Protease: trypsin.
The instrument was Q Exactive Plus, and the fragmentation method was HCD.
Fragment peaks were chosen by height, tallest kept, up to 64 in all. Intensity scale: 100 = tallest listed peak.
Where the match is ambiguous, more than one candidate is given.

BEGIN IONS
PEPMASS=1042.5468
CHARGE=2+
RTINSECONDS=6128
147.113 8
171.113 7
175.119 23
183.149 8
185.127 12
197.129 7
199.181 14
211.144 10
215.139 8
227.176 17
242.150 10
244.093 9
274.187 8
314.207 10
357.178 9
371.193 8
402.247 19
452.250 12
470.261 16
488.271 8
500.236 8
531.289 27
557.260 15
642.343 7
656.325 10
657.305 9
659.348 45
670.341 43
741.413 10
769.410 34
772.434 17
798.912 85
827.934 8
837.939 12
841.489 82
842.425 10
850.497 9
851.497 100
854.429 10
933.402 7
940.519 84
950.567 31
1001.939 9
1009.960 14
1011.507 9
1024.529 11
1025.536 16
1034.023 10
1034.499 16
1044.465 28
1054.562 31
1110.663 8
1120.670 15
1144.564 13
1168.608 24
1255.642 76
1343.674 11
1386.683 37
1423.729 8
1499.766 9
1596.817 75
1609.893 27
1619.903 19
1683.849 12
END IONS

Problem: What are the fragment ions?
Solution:
* 175.119 = y(1)
* 274.187 = y(2)
* 402.247 = y(3)
* 531.289 = y(4)
* 659.348 = y(5)
* 772.434 = y(6)
* 940.519 = y(8)
* 1054.562 = y(9)
* 1168.608 = y(10)
* 1255.642 = y(11)
* 1386.683 = y(12)
* 1499.766 = y(13)
* 1596.817 = y(14)
* 798.912 = y(14)++
* 1683.849 = y(15)
* 842.425 = y(15)++
* 227.176 = b(2)
* 314.207 = b(3)
* 488.271 = b(5)
* 1144.564 = b(11)
* 470.261 = b(5)-H2O
* 199.181 = a(2)
* 1034.023 = p-NH3++
* 183.149 = internal PL-CO
* 185.127 = internal AL
* 211.144 = internal PL
* 242.150 = internal LQ
* 357.178 = internal EQV
* 371.193 = internal LQE
* 657.305 = internal PLMSNN

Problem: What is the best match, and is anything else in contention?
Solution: LLSSSPLMSNNPALQEQVR
Est. probability: 99%
Close rivals: none in contention